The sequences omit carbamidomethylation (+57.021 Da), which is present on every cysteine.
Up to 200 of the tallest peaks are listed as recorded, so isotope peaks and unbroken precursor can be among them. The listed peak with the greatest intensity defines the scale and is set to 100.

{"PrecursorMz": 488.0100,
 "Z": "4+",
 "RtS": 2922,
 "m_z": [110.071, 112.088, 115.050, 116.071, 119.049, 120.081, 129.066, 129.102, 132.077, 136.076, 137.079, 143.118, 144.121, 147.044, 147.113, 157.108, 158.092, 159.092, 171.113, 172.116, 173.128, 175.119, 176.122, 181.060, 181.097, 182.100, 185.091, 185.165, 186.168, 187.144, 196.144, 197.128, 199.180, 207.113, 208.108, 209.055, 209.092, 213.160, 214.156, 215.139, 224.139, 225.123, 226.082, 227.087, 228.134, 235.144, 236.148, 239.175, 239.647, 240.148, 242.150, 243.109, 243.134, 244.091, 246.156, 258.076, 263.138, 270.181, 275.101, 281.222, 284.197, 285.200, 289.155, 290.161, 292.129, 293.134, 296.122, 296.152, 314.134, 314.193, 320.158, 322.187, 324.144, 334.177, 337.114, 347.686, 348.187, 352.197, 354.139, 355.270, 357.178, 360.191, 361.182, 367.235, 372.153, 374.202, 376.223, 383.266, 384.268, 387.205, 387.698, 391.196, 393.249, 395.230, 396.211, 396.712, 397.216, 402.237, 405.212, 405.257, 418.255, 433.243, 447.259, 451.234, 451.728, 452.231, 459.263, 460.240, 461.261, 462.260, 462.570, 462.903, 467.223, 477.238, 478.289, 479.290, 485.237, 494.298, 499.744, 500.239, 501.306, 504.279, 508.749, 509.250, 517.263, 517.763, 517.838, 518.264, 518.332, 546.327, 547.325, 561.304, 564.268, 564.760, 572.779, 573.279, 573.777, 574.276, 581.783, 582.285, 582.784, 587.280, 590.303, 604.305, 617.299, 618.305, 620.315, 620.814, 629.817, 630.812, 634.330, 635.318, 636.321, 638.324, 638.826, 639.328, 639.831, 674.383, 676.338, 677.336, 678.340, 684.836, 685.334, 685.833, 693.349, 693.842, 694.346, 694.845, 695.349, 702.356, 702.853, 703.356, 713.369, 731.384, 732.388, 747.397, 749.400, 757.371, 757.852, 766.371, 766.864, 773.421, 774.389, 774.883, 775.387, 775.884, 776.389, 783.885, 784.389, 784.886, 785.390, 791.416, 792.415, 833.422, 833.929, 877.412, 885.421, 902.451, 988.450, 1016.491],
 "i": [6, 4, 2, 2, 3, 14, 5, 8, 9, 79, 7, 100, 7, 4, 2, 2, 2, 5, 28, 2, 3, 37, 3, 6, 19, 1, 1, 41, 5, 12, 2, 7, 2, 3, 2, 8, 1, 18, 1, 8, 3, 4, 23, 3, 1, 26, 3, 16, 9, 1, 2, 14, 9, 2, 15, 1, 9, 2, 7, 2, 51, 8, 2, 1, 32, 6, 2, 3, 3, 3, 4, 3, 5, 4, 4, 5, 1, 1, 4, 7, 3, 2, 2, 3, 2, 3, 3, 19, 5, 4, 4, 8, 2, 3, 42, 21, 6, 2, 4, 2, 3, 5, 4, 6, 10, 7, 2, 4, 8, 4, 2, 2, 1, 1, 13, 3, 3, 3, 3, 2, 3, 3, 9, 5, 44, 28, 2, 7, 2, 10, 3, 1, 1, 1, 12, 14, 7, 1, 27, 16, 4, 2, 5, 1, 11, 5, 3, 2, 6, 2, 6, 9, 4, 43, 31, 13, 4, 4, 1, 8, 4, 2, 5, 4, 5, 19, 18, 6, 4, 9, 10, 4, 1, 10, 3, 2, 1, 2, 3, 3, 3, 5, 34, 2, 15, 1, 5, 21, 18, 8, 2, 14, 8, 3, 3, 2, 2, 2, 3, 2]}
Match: GLIVYQLENQPSEFRR
Confidence: secure
Chemical formula: C87H137N25O26; Theoretical neutral mass: 1948.0167 Da; Explained intensity: 79%; Protein match: mRNA export factor RAE1 (RAE1, P78406); Protein positions: 191-206; Protein's organism: Homo sapiens; Order not shown by the fragments: G1-L2, S12-E13, F14-R15
Fragment ions:
  112.088 immonium R-17
  120.081 immonium F
  136.076 immonium Y
  137.079 immonium Y isotope
  143.118 a2
  144.121 a2 isotope
  157.108 y1-18
  158.092 y1-17
  171.113 b2
  172.116 b2 isotope
  175.119 y1
  176.122 y1 isotope
  185.091 internal-PS
  185.165 internal-IV-28
  186.168 internal-IV-28 isotope
  213.160 internal-IV
  214.156 internal-QL-28
  215.139 internal-LE-28
  225.123 internal-LE-18
  226.082 internal-EN-18
  227.087 internal-EN-18 isotope
  235.144 internal-VY-28
  236.148 internal-VY-28 isotope
  239.647 y3^2+
  240.148 y3^2+ isotope
  242.150 internal-QL
  243.109 internal-NQ
  243.134 internal-LE
  244.091 internal-EN
  263.138 internal-VY
  284.197 b3
  285.200 b3 isotope
  292.129 internal-YQ
  293.134 internal-YQ isotope
  296.122 internal-PSE-18
  314.134 internal-PSE
  314.193 y2-17
  347.686 y5^2+
  348.187 y5^2+ isotope
  354.139 internal-ENQ-18
  355.270 a4
  357.178 internal-LEN
  372.153 internal-ENQ
  376.223 internal-IVY
  383.266 b4
  384.268 b4 isotope
  387.205 y6-18^2+
  387.698 y6-17^2+
  391.196 internal-VYQ
  396.211 y6^2+
  396.712 y6^2+ isotope
  397.216 y6^2+ 2nd isotope
  405.212 internal-YQL
  451.234 y7-18^2+
  451.728 y7-17^2+
  452.231 y7-17^2+ isotope
  460.240 y7^2+
  461.261 y3-17
  462.260 y3-17 isotope
  478.289 y3
  479.290 y3 isotope
  485.237 internal-QLEN
  504.279 internal-IVYQ
  508.749 y8-17^2+
  509.250 y8-17^2+ isotope
  517.263 y8^2+
  517.763 y8^2+ isotope
  518.264 y8^2+ 2nd isotope
  518.332 a5
  546.327 b5
  547.325 b5 isotope
  572.779 y9-18^2+
  573.279 y9-18^2+ isotope
  573.777 y9-18^2+ 2nd isotope
  574.276 y9-18^2+ 3rd isotope
  581.783 y9^2+
  582.285 y9^2+ isotope
  582.784 y9^2+ 2nd isotope
  590.303 y4-17
  629.817 y10-17^2+
  638.324 y10^2+
  638.826 y10^2+ isotope
  639.328 y10^2+ 2nd isotope
  639.831 y10^2+ 3rd isotope
  674.383 b6
  677.336 y5-17
  678.340 y5-17 isotope
  693.349 y11-18^2+
  693.842 y11-17^2+
  694.346 y11-17^2+ isotope
  694.845 y11-17^2+ 2nd isotope
  695.349 y11-17^2+ 3rd isotope
  702.356 y11^2+
  702.853 y11^2+ isotope
  703.356 y11^2+ 2nd isotope
  774.389 y6-17
  775.387 y6-17 isotope
  776.389 y6-17 2nd isotope
  783.885 y12^2+
  784.389 y12^2+ isotope
  784.886 y12^2+ 2nd isotope
  785.390 y12^2+ 3rd isotope
  791.416 y6
  792.415 y6 isotope
  833.422 y13^2+
  833.929 y13^2+ isotope
  902.451 y7-17
  1016.491 y8-17

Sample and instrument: Sample from Homo sapiens. Protease used: trypsin. Fragmentation technique: HCD.